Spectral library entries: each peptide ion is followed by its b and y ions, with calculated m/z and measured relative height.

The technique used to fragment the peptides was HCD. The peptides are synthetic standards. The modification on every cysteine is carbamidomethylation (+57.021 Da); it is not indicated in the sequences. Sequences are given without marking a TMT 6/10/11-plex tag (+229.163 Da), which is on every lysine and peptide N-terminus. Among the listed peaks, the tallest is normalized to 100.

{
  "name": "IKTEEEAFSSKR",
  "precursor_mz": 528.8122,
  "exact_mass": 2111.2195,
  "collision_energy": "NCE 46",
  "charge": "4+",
  "ions": [[175.119, 100, "y1"], [266.692, 7, "y2²⁺"], [310.208, 5, "y3²⁺"], [343.254, 38, "b1"], [350.760, 20, "b2²⁺"], [353.724, 7, "y4²⁺"], [401.284, 11, "b3²⁺"], [427.258, 8, "y5²⁺"], [462.777, 30, "y6²⁺"], [465.805, 51, "b4²⁺"], [527.298, 10, "y7²⁺"], [530.326, 72, "b5²⁺"], [591.819, 12, "y8²⁺"], [594.847, 90, "b6²⁺"], [619.409, 5, "y3"], [630.366, 30, "b7²⁺"], [646.710, 12, "b11³⁺"], [656.341, 6, "y9²⁺"], [703.900, 4, "b8²⁺"], [706.441, 11, "y4"], [706.865, 10, "y10²⁺"], [853.509, 10, "y5"], [885.494, 7, "y11²⁺"], [924.546, 12, "y6"], [1053.589, 6, "y7"], [1182.632, 7, "y8"], [1188.688, 4, "b6"], [1311.674, 4, "y9"], [1412.722, 10, "y10"]]
}

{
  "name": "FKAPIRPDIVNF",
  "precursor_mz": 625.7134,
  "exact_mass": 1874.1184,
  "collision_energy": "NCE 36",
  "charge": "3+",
  "ions": [[166.086, 30, "y1"], [280.129, 23, "y2"], [367.752, 11, "b2²⁺"], [377.239, 6, "b1"], [403.270, 17, "b3²⁺"], [508.339, 7, "b5²⁺"], [586.389, 11, "b6²⁺"], [692.429, 100, "b8²⁺"], [734.497, 1, "b2"], [748.971, 46, "b9²⁺"], [749.951, 16, "y11²⁺"], [798.505, 37, "b10²⁺"], [855.527, 26, "b11²⁺"], [1070.599, 7, "y9"], [1141.636, 4, "y10"]]
}

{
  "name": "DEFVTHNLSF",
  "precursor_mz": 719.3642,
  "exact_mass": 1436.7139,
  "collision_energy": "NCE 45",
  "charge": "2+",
  "ions": [[166.086, 7, "y1"], [253.118, 5, "y2"], [345.197, 37, "b1"], [474.240, 78, "b2"], [479.745, 5, "b6²⁺"], [480.245, 2, "y4"], [536.767, 6, "b7²⁺"], [593.309, 31, "b8²⁺"], [621.308, 100, "b3"], [720.377, 63, "b4"], [821.424, 44, "b5"]]
}

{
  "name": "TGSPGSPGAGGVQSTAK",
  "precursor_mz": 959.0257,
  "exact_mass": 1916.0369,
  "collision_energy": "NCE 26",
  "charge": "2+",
  "ions": [[475.271, 100, "b3"], [716.378, 100, "b6"], [1201.674, 100, "y11"], [1442.780, 100, "y14"]]
}

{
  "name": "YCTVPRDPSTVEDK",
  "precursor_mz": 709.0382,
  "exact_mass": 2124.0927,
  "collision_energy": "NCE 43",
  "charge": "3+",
  "ions": [[376.276, 100, "y1"], [393.234, 33, "b1"], [491.303, 26, "y2"], [503.771, 13, "b6²⁺"], [553.264, 28, "b2"], [561.284, 32, "b7²⁺"], [620.345, 27, "y3"], [653.327, 4, "b9²⁺"], [654.312, 51, "b3"], [686.867, 5, "y10²⁺"], [703.850, 2, "b10²⁺"], [719.414, 10, "y4"], [753.380, 38, "b4"], [817.906, 3, "b12²⁺"], [820.461, 6, "y5"], [850.433, 3, "b5"], [866.940, 2, "y13²⁺"], [875.419, 6, "b13²⁺"], [907.493, 5, "y6"], [1004.546, 17, "y7"], [1006.534, 2, "b6"], [1119.573, 2, "y8"], [1121.561, 4, "b7"]]
}

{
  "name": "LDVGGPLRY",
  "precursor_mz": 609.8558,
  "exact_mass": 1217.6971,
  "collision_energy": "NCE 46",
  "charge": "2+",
  "ions": [[182.081, 3, "y1"], [338.182, 5, "y2"], [343.254, 17, "b1"], [458.281, 92, "b2"], [519.319, 1, "b8²⁺"], [548.319, 4, "y4"], [557.350, 16, "b3"], [605.341, 4, "y5"], [614.371, 31, "b4"], [662.362, 7, "y6"], [671.393, 100, "b5"], [761.430, 39, "y7"], [768.445, 4, "b6"], [876.457, 6, "y8"], [881.529, 5, "b7"]]
}

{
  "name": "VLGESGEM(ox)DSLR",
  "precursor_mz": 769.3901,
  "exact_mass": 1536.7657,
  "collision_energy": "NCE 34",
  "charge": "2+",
  "ions": [[175.119, 39, "y1"], [288.203, 10, "y2"], [329.239, 82, "b1"], [375.235, 100, "y3"], [442.323, 41, "b2"], [490.262, 8, "y4"], [499.344, 11, "b3"], [628.387, 33, "b4"], [637.297, 6, "y5"], [715.419, 16, "b5"], [772.440, 10, "b6"], [823.361, 2, "y7"], [901.483, 28, "b7"], [910.393, 6, "y8"], [1039.436, 2, "y9"], [1048.518, 3, "b8"], [1096.458, 11, "y10"], [1163.545, 11, "b9"], [1209.542, 16, "y11"], [1250.577, 4, "b10"], [1363.661, 4, "b11"]]
}

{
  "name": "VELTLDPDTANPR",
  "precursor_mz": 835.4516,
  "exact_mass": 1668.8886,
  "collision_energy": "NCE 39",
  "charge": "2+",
  "ions": [[175.119, 6, "y1"], [272.172, 19, "y2"], [329.239, 25, "b1"], [386.215, 2, "y3"], [457.252, 4, "y4"], [458.281, 40, "b2"], [558.299, 57, "y5"], [571.365, 17, "b3"], [672.413, 18, "b4"], [770.379, 100, "y7"], [785.497, 6, "b5"], [885.406, 2, "y8"], [900.524, 45, "b6"], [998.490, 1, "y9"], [1099.538, 2, "y10"], [1112.604, 4, "b8"], [1212.622, 3, "y11"], [1213.651, 2, "b9"], [1341.664, 3, "y12"]]
}